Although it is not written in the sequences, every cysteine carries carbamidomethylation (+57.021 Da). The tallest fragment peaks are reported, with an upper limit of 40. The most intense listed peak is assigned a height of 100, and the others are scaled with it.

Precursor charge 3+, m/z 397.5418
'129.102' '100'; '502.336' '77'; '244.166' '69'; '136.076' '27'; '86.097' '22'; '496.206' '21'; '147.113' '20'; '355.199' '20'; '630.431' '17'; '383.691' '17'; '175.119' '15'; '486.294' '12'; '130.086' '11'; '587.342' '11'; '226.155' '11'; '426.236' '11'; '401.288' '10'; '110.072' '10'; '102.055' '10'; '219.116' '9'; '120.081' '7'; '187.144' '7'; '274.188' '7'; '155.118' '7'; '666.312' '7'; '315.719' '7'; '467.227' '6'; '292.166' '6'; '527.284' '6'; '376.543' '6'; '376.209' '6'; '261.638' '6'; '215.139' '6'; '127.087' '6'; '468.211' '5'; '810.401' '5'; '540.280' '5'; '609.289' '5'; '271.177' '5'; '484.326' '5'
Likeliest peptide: no reliable match
Neutral mass: 1189.604 Da

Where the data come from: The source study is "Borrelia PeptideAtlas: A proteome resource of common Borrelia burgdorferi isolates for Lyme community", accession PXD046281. The sample comes from Borreliella burgdorferi. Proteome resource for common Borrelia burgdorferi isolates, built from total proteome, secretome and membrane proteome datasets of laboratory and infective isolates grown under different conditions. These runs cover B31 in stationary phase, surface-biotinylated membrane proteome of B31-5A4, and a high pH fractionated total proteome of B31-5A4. Sample conditions: run type: fraction series; strain: B31-5A4; extract: total proteome, high pH reversed-phase fractionation; fraction: fraction 7.